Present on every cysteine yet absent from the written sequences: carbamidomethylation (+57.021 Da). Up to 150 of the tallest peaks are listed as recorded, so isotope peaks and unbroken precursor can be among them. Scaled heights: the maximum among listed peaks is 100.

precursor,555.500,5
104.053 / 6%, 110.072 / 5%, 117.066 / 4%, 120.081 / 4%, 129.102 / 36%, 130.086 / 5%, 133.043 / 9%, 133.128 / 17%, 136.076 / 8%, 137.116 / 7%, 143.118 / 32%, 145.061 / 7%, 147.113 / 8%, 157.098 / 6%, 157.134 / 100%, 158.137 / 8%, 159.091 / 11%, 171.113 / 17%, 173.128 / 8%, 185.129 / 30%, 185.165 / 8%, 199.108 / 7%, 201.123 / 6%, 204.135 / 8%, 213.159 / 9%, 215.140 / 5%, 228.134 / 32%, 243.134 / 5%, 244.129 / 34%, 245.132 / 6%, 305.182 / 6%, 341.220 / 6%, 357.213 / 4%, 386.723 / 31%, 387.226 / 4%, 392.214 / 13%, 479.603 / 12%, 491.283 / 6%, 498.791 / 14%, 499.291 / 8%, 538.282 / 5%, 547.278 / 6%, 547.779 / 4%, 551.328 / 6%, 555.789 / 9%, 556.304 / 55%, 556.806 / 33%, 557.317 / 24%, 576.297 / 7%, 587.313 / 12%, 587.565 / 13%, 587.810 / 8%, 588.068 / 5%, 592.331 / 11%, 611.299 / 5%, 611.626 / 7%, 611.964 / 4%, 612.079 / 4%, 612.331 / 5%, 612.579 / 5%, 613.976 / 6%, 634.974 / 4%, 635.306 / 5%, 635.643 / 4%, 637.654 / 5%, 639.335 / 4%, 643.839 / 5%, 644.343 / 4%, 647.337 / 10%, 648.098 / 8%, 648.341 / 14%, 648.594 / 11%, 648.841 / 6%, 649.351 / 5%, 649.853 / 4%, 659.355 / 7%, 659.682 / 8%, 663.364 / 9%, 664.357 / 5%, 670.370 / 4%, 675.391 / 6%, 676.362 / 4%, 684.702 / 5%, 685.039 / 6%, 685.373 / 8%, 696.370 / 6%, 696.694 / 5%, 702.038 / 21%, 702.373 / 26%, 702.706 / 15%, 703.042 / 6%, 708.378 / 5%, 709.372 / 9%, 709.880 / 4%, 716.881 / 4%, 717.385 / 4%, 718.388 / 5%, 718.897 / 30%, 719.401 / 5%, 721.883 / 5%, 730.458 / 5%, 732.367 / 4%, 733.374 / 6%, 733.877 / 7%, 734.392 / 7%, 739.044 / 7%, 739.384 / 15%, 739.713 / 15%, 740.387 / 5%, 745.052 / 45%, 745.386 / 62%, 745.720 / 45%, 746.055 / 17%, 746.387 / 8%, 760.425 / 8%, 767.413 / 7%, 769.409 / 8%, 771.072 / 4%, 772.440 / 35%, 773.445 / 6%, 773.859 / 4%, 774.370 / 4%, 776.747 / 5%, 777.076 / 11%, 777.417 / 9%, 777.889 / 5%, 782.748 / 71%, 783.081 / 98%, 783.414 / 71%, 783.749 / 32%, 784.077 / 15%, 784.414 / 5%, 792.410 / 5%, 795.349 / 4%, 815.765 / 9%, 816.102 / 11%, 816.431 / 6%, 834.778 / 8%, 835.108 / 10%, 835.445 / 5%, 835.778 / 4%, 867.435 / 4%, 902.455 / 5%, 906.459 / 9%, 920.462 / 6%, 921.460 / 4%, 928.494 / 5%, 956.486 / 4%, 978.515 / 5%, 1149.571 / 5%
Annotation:
- y1-H2O, 129.102
- y1-NH3, 130.086
- y1, 147.113
- a2, 157.134
- a2 isotope, 158.137
- b2, 185.129
- y2, 204.135
- internal SGV, 244.129
- internal SGV isotope, 245.132
- y3, 305.182
- internal LKD, 357.213
- y4, 392.214
- y5, 491.283
- y6, 592.331
- y12++, 639.335
- y18+++, 659.355
- y7, 663.364
- b7, 670.370
- y19+++, 702.038
- y19+++ isotope, 702.373
- y19+++ 2nd isotope, 702.706
- y19+++ 3rd isotope, 703.042
- y20+++, 745.052
- y20+++ isotope, 745.386
- y20+++ 2nd isotope, 745.720
- y20+++ 3rd isotope, 746.055
- y21+++, 782.748
- y21+++ isotope, 783.081
- y21+++ 2nd isotope, 783.414
- y21+++ 3rd isotope, 783.749
- y8, 792.410
- y22+++, 815.765
- y22+++ isotope, 816.102
- y22+++ 2nd isotope, 816.431
- y23+++, 834.778
- y23+++ isotope, 835.108
- y23+++ 2nd isotope, 835.445
- y23+++ 3rd isotope, 835.778
- y9, 906.459
- y11, 1149.571
Interpretation: ALSGVLEQDRVQSLKDKNEATVSTGK 0.99
Theoretical neutral mass: 2772.4618 Da | Bond coverage: 18 of 25 | Taxon: Homo sapiens | Observed mass: 2772.464 Da | Residues the ladder does not order: A1-L2, D9-L14, D16-K17

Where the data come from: This one is from Homo sapiens. The sample: extract: whole proteome; method: triplex SILAC (light/medium/heavy), basic reversed-phase fractionation, Q Exactive; silac mix: light DMSO, medium lenalidomide 1 uM, heavy lenalidomide 10 uM; fraction: 04. Digested with trypsin. Fragmentation mode: HCD.